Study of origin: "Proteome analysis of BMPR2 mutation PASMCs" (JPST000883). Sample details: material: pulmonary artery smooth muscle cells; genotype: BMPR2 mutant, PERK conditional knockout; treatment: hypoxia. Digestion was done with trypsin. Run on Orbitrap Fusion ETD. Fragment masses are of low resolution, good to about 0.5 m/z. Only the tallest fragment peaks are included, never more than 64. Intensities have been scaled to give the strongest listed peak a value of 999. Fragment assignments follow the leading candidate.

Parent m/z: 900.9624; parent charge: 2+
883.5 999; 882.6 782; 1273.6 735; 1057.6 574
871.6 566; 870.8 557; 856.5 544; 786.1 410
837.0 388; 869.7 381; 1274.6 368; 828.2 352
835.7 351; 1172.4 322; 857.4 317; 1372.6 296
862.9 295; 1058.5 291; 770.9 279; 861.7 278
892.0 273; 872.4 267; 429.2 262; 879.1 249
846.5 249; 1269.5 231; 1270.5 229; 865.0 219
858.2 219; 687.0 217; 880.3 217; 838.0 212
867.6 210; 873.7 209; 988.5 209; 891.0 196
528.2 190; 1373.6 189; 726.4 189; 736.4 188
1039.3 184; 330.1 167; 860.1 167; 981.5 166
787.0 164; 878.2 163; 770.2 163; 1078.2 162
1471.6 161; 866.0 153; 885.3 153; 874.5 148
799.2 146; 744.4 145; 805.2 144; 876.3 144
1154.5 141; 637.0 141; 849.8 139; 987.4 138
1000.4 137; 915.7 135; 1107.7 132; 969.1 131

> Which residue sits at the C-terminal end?
The residue is lysine (K).

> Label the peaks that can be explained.
871.6 y8, 1000.4 y9, 1057.6 y10, 1172.4 y11, 1273.6 y12, 1372.6 y13, 687.0 y13 2+, 1471.6 y14, 736.4 y14 2+, 786.1 y15 2+, 330.1 b3, 429.2 b4, 528.2 b5, 744.4 b7, 1154.5 b11, 1269.5 b12, 828.2 b16 2+, 726.4 b7-H2O, 892.0 prec-H2O 2+, 1058.5 y10 13C, 1270.5 b12 13C, 1274.6 y12 13C, 1373.6 y13 13C

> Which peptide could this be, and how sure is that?
  VMVVVTDGESHDGSKLK [99%]

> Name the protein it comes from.
Integrin alpha-2 (Itga2, Q62469), residues 274 to 290.